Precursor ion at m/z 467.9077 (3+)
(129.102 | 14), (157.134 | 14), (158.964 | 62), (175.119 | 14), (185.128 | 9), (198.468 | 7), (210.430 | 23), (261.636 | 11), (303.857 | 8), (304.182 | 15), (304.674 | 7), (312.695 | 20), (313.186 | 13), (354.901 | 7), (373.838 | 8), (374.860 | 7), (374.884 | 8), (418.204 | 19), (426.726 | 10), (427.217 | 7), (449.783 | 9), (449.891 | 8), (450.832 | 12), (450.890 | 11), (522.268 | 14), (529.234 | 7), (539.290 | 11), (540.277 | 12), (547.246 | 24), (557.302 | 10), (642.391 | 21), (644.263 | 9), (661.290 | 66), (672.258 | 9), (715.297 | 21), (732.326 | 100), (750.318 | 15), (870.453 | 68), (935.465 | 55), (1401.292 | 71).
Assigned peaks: y6 (732.326); y5 (661.290); y4 (547.246); y6-NH3 (715.297); y3 (418.204); y1 (175.119); b5-NH3 (540.277); b5-H2O (539.290); b5 (557.302); y5-NH3 (644.263); y4-H2O (529.234)
Potential peptides:
1) QKVNSIANENER (99%)
PTMs: none; Calculated mass: 1400.7008 Da; Matched intensity: 35%; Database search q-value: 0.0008; Organism: Nitrososphaera viennensis; Precursor neutral mass: 1400.701 Da; Residues whose order the peaks leave open: Q1-S5, N10-E11

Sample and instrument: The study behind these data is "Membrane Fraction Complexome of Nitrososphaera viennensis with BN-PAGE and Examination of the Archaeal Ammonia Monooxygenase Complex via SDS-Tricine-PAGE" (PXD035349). The sample comes from Nitrososphaera viennensis EN76. Sample conditions: strain: EN76; material: membrane fraction; medium: freshwater medium with ammonium chloride and pyruvate; setting: continuous bioreactor culture; extract: n-dodecyl-beta-D-maltoside solubilised membrane proteins, gel bands. Proteolysis: trypsin. MS instrument: Q Exactive HF. Processing: isotope clusters collapsed and converted to charge 1; other peaks left as measured.